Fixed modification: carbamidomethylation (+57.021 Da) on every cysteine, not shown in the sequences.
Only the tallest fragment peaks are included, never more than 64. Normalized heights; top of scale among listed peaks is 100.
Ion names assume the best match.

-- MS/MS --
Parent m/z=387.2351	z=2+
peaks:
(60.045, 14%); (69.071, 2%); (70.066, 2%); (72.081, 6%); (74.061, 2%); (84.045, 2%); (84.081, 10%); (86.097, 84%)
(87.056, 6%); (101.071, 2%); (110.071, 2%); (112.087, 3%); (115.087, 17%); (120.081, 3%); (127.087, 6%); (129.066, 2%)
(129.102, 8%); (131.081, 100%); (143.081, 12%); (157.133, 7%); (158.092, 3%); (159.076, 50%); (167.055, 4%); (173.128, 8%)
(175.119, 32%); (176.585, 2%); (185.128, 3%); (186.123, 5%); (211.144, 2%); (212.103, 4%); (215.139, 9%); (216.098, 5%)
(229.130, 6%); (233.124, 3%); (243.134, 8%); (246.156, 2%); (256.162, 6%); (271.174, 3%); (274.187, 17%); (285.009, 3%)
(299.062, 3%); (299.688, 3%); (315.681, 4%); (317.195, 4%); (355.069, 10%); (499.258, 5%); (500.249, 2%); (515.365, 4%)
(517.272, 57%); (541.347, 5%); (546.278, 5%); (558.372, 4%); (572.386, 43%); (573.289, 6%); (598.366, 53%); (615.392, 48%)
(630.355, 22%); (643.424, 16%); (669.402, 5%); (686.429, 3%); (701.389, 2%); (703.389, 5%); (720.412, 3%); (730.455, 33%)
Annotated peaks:
131.081: a2
86.097: imm L/I
598.366: y5-NH3
159.076: b2
615.392: y5
175.119: y1
274.187: y2
60.045: a1
72.081: imm V
229.130: int. GK[Carbamyl]
669.402: y6-NH3
541.347: y4-NH3
216.098: b3
558.372: y4
158.092: y1-NH3
271.174: y4-NH3(2+)
299.688: y5-NH3(2+)
686.429: y6
112.087: imm R-NH3
129.066: int. AG
101.071: int. AG-CO
Rank 1: SAGK[Carbamyl]IVR
Assignment confidence: good
Other candidates: none
Molecular formula: C32H60N12O10
Bonds covered: 5 of 6
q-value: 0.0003
Protein match: Small ribosomal subunit protein uS2 (rpsB, O82850)
Residues: 75-81
Precursor neutral mass: 772.456 Da
Residues the ladder does not order: K4-I5

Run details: The analysed material came from Pseudomonas aeruginosa BWHPSA046. Lysate (1 mg/mL) incubated with CyC32yne 200 µM or DMSO overnight; click reaction with desthiobiotin-PEG3-azide; acetone precipitation; streptavidin enrichment; in-gel trypsin digestion; nanoLC-MS/MS on Q Exactive Plus (HCD). Recorded for this sample: strain: PAO1; material: total cell lysate; extract: streptavidin enrichment of desthiobiotin-clicked proteins. The protease used was trypsin. Instrument used: Q Exactive Plus. Fragments with a clear isotope pattern were recalculated as singly charged ions.